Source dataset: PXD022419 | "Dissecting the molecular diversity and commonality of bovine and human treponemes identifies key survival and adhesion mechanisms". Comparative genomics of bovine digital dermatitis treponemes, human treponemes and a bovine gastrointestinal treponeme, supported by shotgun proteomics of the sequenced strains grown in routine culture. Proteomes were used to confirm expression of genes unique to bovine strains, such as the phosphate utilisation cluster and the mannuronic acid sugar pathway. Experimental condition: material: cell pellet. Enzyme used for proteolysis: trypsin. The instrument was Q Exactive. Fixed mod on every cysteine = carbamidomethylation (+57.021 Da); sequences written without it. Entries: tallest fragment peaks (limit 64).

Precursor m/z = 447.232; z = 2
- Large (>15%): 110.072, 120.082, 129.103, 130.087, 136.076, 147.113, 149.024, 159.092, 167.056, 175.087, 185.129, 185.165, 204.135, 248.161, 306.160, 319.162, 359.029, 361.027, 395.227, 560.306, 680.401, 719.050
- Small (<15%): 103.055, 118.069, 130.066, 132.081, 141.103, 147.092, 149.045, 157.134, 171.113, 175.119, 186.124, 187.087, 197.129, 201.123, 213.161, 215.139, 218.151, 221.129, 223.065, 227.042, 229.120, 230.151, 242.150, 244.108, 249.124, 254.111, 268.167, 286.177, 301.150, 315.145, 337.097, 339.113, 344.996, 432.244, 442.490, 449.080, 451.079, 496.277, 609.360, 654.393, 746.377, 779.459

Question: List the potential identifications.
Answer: FWGAIDGK, secure

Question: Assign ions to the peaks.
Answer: y1 (147.113), y2 (204.135), y3 (319.162), y4 (432.244), y6 (560.306), y7 (746.377), y1-18 (129.103), y1-17 (130.087), y2-18 (186.124), y3-18 (301.150), a2 (306.160), internal GAI (242.150), internal WGA (315.145), Imm-F (120.082), Imm-W (159.092)
Likely interfering peptide: IVALTFTK, 2+, precursor 446.78. Ions: b2 (213.161), y2 (248.161), y3 (395.227), y4 (496.277), y5 (609.360), y6 (680.401)